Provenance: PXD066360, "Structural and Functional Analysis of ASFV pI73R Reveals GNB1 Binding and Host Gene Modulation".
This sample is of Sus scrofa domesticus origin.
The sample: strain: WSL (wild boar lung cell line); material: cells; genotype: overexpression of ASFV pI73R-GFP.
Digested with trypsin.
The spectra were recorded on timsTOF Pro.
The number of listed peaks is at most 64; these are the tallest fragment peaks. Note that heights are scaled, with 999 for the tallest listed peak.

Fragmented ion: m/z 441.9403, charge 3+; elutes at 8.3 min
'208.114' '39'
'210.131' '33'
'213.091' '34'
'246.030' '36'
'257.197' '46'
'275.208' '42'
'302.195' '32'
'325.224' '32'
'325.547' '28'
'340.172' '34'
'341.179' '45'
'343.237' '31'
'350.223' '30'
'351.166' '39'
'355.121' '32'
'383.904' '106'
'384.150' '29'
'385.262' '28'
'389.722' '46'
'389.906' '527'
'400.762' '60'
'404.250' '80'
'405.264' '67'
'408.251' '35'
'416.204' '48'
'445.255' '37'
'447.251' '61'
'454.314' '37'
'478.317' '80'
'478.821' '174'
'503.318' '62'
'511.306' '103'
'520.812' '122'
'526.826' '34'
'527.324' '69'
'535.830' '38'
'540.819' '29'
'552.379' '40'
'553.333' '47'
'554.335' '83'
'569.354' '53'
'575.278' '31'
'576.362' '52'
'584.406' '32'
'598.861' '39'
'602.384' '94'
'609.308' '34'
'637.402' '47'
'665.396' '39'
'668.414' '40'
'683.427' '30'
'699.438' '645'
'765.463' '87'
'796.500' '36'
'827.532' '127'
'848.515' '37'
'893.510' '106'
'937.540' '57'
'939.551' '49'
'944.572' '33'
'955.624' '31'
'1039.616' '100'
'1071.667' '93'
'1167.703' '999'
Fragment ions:
275.21: y2 +KK
404.25: y3 +E
503.32: y4 +V
602.38: y5 +V
699.44: y6 +P
350.22: y6^2+
827.53: y7 +K
955.62: y8 +K
478.32: y8^2+
535.83: y9^2+ +D
1167.70: y10 +P
389.91: y10^3+
257.20: y2-H2O
405.26: y7-H2O^2+
526.83: y9-H2O^2+
351.17: b4-H2O
325.22: internal-KPV
341.18: internal-PDK
553.33: internal-PVVEK
665.40: internal-PDKKPV
Candidate sequences: {"GVPDKKPVVEKK": 0.99}
PTMs: none | Molecular formula: C60H106N16O17 | Precursor mass error: +5.2 ppm | Share of listed intensity explained: 57% | Precursor neutral mass: 1322.799 Da